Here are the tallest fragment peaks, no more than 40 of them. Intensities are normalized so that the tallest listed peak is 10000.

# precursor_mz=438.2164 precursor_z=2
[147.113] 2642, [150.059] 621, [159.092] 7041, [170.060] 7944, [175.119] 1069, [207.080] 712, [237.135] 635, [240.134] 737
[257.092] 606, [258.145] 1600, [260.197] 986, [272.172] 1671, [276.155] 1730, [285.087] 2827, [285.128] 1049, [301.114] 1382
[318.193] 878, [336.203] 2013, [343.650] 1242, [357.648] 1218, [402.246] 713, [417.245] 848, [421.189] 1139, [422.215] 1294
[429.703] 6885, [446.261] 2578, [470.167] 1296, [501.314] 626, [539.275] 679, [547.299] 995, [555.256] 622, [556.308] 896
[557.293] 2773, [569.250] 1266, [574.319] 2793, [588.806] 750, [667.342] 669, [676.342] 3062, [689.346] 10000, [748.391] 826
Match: WDQGLEK
Estimated probability: 0.99
Modifications: none
Elemental formula: C39H58N10O13
Monoisotopic mass: 874.4185 Da
Precursor error: -0.3 ppm
Explained intensity: 52%
Bonds covered: 5 of 6
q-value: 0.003
Source protein: Protein flightless-1 homolog (Flii, Q9JJ28)
Residues: 476-482
Observed mass: 874.418 Da
Order not fixed by the main ion series: G4-L5
Fragment annotation: y1 = 147.113; imm W = 159.092; y2-H2O = 258.145; y2 = 276.155; int. DQG = 301.114; prec-NH3++ = 429.703; y4 = 446.261; b4-NH3 = 470.167; y5-H2O = 556.308; y5-NH3 = 557.293; y5 = 574.319; y6 = 689.346

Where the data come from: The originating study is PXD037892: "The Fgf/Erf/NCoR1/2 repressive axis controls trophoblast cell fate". Sampled organism(s): Mus musculus. Conditions of this sample: strain: TSGFP trophoblast stem cell line; material: trophoblast stem cells; genotype: Tbl1x-3xFlag overexpression; treatment: PD0325901; dose: 3 µM; extract: anti-FLAG co-immunoprecipitation of nuclear extract, on-bead digest; method: Orbitrap Fusion Lumos. Protein cleavage by trypsin. Fragmentation was done with HCD.